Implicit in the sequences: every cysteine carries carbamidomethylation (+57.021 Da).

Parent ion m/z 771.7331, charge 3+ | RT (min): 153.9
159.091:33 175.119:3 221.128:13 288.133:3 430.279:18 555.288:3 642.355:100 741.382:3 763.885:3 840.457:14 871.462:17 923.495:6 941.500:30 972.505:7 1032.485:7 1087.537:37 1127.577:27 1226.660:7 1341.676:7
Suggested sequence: LQDRVEVTWVDTTQPDALAR
Conf.: 99%
Close rivals: none in contention
Precursor error: +0.6 ppm; Matched intensity: 94%; Protein: Phosphonate dehydrogenase (ptxD, Q88HI1); Protein positions: 19-38; Observed mass: 2312.177 Da
Assignments:
| m/z | ion |
|---|---|
| 175.119 | y1 +R |
| 430.279 | y4 +ALA |
| 642.355 | y6 +PD |
| 871.462 | y8 +TQ |
| 972.505 | y9 +T |
| 1087.537 | y10 +D |
| 741.382 | b6 |
| 840.457 | b7 +V |
| 941.500 | b8 +T |
| 1127.577 | b9 +W |
| 1226.660 | b10 +V |
| 1341.676 | b11 +D |
| 923.495 | b8-H2O |
| 555.288 | b9-H2O++ |
| 763.885 | b13-NH3++ |
| 288.133 | int(TW) |
| 159.091 | imm. W |

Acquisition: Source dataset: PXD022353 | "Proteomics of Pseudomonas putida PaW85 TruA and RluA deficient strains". Species of origin: Pseudomonas putida KT2440. Experimental condition: strain: PaW85 (KT2440 isogenic); material: whole cells; genotype: truA deletion; medium: M9 glucose + casamino acids; time: mid-log phase. Cleaved with trypsin. Instrument: LTQ Orbitrap XL.